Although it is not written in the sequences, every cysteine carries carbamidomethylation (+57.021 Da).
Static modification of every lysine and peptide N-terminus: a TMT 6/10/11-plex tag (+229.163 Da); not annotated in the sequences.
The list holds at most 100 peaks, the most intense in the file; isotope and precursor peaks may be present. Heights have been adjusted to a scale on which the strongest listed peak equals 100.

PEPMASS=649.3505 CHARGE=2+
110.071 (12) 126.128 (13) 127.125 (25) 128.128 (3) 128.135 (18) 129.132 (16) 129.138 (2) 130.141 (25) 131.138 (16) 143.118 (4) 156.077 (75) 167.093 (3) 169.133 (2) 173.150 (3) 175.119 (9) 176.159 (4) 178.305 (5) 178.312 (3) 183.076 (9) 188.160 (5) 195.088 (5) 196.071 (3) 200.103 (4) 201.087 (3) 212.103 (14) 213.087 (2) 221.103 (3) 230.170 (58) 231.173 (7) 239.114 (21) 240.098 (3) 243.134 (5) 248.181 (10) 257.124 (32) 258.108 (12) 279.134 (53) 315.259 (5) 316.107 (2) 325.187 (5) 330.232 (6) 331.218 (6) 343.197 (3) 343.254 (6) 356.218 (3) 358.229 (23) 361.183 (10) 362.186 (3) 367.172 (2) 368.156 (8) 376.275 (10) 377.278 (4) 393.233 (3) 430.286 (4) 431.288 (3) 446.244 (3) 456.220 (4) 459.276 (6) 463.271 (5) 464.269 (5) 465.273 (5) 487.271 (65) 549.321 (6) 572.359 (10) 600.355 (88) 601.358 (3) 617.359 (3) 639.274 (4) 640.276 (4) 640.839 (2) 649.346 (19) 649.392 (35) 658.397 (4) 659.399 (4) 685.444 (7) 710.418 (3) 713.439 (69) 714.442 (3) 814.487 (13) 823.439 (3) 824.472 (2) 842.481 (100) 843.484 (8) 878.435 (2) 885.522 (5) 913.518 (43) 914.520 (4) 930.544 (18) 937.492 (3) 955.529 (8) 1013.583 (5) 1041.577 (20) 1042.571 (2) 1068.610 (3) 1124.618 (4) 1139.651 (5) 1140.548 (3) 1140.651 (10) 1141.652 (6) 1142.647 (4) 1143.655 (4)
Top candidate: QELLEAQTH
Confidence in the match: 0.99
Modified residues: only the fixed ones
Calculated monoisotopic mass: 1296.6877 Da
Precursor mass error: -0.9 ppm
Matched intensity: 71%
Cleavages seen: 8 of 8
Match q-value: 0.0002
Measured neutral mass: 1296.686 Da
Specificity: one end was not made by the enzyme
Stretches of unproven order: none
Labelled peaks: y_1 = 156.077, y_2 = 257.124, y_4 = 456.220, b_1 = 358.229, b_2 = 487.271, b_3 = 600.355, b_4 = 713.439, b_5 = 842.481, b_6 = 913.518, b_7 = 1041.577, y_2-H2O = 239.114, y_3-H2O = 367.172, y_3-NH3 = 368.156, b_5-H2O = 824.472, b_8-H2O = 1124.618, a_1 = 330.232, a_2 = 459.276, a_3 = 572.359, a_4 = 685.444, a_5 = 814.487, a_6 = 885.522, a_7 = 1013.583, precursor-NH3++ = 640.839, precursor++ = 649.346, EA-H2O internal = 183.076, AQ internal = 200.103, EA internal = 201.087, EL internal = 243.134, ELL internal = 356.218, imm(H) = 110.071, cleaved tag = 230.170, reporter ion = 126.128, reporter ion = 127.125, reporter ion = 128.128, reporter ion = 128.135, reporter ion = 129.132, reporter ion = 129.138, reporter ion = 130.141, reporter ion = 131.138, cleaved tag 13C = 231.173, b_3 13C = 601.358, b_4 13C = 714.442, b_5 13C = 843.484, b_6 13C = 914.520, b_7 13C = 1042.571

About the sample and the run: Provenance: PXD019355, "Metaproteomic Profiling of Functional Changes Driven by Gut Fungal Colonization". This sample is of Mus musculus origin. Recorded for this sample: material: jejunal tissue. Protease for the digest: trypsin. Instrument = Orbitrap Fusion Lumos; fragmentation = HCD.